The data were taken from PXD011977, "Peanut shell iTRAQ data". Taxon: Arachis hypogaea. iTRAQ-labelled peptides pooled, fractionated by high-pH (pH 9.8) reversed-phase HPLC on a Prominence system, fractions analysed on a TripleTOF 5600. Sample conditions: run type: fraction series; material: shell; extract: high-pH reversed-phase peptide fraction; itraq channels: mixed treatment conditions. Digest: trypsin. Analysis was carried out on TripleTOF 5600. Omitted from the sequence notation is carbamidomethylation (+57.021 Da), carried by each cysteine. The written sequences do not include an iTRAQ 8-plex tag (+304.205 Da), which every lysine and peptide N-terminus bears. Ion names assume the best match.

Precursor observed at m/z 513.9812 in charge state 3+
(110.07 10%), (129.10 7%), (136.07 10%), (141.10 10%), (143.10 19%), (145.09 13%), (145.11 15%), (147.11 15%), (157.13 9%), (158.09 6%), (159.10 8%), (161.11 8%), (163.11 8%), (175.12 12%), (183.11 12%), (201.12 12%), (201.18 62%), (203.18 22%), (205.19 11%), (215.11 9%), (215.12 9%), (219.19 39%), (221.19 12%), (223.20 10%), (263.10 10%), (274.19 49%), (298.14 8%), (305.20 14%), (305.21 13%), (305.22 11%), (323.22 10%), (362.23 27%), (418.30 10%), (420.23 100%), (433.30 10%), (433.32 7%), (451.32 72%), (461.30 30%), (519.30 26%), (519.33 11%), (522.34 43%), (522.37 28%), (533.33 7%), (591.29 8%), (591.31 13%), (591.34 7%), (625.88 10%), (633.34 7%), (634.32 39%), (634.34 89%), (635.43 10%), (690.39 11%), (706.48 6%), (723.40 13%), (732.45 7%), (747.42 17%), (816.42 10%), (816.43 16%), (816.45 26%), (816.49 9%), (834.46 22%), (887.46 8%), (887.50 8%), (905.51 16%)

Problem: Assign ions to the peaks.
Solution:
y1 +K: 451.32
y3 +LA: 635.43
y4 +A: 706.48
b1 +D: 420.23
b2 +V: 519.30
b3 +D: 634.34
b4 +L: 747.42
b5 +S: 834.46
b5-H2O: 816.45

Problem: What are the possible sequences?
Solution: DVDLSALAK - 0.99

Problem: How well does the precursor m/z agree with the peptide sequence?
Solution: Theoretical m/z 513.9783; mass error +5.7 ppm.

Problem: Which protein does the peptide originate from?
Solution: Cell division cycle protein 48 (Ahy_B03g068556, A0A445AAD7), residues 673 to 681.

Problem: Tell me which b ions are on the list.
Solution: b1, b2, b3, b4 and b5.